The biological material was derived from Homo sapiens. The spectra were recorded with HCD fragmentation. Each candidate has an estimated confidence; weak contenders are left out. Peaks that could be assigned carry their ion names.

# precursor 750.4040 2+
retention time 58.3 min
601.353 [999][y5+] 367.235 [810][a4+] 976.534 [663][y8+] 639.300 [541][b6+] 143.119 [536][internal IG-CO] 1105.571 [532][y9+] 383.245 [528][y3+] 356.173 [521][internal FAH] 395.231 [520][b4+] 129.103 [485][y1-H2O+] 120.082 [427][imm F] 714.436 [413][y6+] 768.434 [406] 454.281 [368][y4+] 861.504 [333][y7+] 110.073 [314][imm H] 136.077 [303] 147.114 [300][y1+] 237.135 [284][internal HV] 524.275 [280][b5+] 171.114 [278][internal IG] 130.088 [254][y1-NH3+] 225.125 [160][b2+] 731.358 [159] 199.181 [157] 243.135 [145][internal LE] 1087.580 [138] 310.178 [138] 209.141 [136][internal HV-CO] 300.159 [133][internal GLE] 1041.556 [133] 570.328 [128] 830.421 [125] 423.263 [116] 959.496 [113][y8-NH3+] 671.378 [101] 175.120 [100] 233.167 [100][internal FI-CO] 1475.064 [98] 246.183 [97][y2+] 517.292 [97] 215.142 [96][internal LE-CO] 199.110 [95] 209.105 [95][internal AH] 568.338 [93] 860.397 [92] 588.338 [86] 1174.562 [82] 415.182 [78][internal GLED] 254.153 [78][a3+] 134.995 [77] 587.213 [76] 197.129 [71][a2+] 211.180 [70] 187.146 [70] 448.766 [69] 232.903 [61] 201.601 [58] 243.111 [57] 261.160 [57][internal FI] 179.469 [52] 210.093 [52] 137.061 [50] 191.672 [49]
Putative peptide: [-17.0265]-QIGLEDFIFAHVK (prob. 0.50); alternatively [-17.0265]-QLGLEDFIFAHVK (prob. 0.50)
The sequence fits with Ile and with Leu.